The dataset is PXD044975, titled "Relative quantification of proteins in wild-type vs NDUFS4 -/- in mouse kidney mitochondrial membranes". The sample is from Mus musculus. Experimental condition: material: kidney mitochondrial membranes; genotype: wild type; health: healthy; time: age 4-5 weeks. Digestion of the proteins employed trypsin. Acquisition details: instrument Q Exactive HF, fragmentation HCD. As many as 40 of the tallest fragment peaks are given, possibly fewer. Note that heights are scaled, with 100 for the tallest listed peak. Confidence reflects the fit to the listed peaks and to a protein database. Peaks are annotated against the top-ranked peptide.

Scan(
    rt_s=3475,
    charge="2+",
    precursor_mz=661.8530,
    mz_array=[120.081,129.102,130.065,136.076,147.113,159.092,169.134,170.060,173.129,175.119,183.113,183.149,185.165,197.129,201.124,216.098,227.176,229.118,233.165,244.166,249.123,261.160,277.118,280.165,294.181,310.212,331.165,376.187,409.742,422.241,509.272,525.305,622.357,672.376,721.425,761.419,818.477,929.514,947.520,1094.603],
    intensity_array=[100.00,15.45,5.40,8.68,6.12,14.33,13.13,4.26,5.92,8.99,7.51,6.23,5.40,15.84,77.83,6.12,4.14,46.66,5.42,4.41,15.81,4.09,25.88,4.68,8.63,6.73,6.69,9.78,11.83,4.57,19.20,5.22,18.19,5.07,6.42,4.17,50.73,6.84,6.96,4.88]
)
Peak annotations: 147.113 is y1; 294.181 is y2; 422.241 is y3; 509.272 is y4; 622.357 is y5; 721.425 is y6; 818.477 is y7; 409.742 is y7 2+; 947.520 is y8; 229.118 is b2; 376.187 is b3; 129.102 is y1-H2O; 929.514 is y8-H2O; 201.124 is a2; 169.134 is internal PV-CO; 197.129 is internal PV; 216.098 is internal SQ; 233.165 is internal LF-CO; 249.123 is internal FE-CO; 261.160 is internal LF; 277.118 is internal FE; 310.212 is internal PVL; 525.305 is internal PVLSQ; 672.376 is internal PVLSQF; 120.081 is immonium F
Sequence: DLFEPVLSQFK
Match confidence: 99%
Lower-ranked matches: none close
Modified residues: none; Share of listed intensity explained: 84%; Bond coverage: 9 of 10; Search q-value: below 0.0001; Species: Mus musculus; Peptide ends: one end was not made by the enzyme; Residues whose order the peaks leave open: D1-L2